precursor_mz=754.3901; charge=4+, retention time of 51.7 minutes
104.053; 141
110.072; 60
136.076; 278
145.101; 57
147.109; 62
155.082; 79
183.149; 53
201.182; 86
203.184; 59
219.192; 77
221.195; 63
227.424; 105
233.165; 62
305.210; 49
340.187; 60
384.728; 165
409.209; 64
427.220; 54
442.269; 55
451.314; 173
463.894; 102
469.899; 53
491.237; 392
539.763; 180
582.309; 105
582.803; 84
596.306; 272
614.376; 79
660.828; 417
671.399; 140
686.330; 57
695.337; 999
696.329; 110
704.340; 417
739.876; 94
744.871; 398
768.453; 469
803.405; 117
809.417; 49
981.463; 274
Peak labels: y1 +K[iTRAQ8plex] = 451.31 | y2 +Y = 614.38 | y3 +G = 671.40 | y4 +P = 768.45 | y4^2 = 384.73 | b1 +[iTRAQ8plex]-H = 442.27 | b4 +THE = 809.42 | b6 +GD = 981.46 | b6^2 = 491.24 | b7^2 +P = 539.76 | b8^2 +L = 596.31 | b9^2 +E = 660.83 | b10^2 +S = 704.34 | b10^3 = 469.90 | b12^2 +VV = 803.41 | b10-18^2 = 695.34 | b11-18^2 = 744.87 | internal-PG = 155.08 | internal-PLE = 340.19 | imm M = 104.05 | imm H = 110.07 | imm Y = 136.08 | cleaved tag = 305.21
Proposed peptide: [iTRAQ8plex]-HTHEGDPLESVVFIYSMPGYK[iTRAQ8plex]
Confidence in the match: high
Elemental formula: C124[13C]14H208N32[15N]2O39S; Monoisotopic mass: 3013.5469 Da; Mass error: -5.2 ppm; Measured neutral mass: 3013.531 Da; Residues the ladder does not order: T2-E4, G5-D6, F13-M17

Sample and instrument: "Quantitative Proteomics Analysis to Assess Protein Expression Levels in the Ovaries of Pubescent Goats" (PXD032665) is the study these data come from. The sample was obtained from Capra hircus. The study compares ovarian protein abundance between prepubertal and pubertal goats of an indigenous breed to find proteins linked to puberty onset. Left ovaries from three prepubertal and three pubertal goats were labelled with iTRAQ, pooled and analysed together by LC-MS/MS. The sample: strain: Anhui white goat; material: ovary; itraq mix: prepubertal and pubertal ovaries. The peptides come from proteins digested with trypsin. The instrument used was Q Exactive HF.